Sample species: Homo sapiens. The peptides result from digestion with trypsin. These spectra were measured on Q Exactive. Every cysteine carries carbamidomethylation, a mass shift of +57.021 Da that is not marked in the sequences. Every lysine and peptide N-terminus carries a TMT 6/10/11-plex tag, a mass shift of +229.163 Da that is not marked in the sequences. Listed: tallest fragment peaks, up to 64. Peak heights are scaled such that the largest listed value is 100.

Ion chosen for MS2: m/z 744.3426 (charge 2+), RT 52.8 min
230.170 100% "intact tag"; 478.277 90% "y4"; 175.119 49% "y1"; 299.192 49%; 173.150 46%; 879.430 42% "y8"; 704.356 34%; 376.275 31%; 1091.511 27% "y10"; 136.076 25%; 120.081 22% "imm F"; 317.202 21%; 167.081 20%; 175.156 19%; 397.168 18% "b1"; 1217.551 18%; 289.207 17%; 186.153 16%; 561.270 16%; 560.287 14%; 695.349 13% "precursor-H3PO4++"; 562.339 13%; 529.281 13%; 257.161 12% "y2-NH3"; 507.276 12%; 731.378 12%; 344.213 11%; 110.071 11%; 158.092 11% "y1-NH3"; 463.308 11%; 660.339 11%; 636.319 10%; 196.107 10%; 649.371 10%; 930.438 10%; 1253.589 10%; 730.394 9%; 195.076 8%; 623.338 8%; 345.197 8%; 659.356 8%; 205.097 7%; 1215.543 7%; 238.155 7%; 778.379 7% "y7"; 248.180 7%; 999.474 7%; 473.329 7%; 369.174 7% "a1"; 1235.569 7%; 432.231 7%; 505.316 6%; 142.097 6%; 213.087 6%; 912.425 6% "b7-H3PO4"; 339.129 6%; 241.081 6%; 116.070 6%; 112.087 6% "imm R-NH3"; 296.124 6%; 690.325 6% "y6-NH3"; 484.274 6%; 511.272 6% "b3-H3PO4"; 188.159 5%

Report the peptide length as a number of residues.
A total of 11 residues.

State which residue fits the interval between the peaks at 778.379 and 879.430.
The separation is 101.051, consistent with threonine (T) at residue mass 101.048.

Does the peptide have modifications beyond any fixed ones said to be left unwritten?
Yes, the peptide has phosphorylation on S1.

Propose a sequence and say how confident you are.
S(+79.97)PDTANDGFVR (99%)

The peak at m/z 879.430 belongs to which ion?
The peak at m/z 879.430 belongs to y8, i.e. the last 8 residues (TANDGFVR), charge 1+.

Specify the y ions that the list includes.
y1, y4, y7, y8 and y10.

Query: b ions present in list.
b1.